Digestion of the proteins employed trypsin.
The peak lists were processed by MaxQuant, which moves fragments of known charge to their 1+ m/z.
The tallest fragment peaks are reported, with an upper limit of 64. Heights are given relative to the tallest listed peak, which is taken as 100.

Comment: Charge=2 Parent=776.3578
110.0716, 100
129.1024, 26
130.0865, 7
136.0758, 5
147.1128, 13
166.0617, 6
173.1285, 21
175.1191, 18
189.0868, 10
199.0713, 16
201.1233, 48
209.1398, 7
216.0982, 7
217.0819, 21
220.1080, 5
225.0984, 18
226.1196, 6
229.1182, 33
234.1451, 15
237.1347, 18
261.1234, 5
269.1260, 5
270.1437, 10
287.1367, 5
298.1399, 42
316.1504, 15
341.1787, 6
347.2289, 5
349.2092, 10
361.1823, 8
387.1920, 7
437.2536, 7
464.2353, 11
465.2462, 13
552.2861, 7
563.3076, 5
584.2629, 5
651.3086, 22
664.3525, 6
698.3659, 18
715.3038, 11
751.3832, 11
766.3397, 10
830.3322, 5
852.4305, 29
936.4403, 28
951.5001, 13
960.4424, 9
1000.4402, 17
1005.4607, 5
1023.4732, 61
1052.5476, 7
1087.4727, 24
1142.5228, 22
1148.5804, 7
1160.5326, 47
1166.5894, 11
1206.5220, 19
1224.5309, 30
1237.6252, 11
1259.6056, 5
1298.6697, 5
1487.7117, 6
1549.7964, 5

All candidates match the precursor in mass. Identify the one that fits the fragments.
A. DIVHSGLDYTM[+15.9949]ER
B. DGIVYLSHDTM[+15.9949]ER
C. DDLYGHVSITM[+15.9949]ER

A: DIVHSGLDYTM[+15.9949]ER.

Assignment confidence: 99%
Peak identities: 175.1191 -> y1, 715.3038 -> y5, 830.3322 -> y6, 1000.4402 -> y8, 1087.4727 -> y9, 1224.5309 -> y10, 229.1182 -> b2, 465.2462 -> b4, 287.1367 -> y2-NH3, 651.3086 -> y5-CH4SO, 766.3397 -> y6-CH4SO, 936.4403 -> y8-CH4SO, 1023.4732 -> y9-CH4SO, 1160.5326 -> y10-CH4SO, 1206.5220 -> y10-H2O, 1259.6056 -> y11-CH4SO, 201.1233 -> a2, 437.2536 -> a4, 110.0716 -> imm(H), 136.0758 -> imm(Y)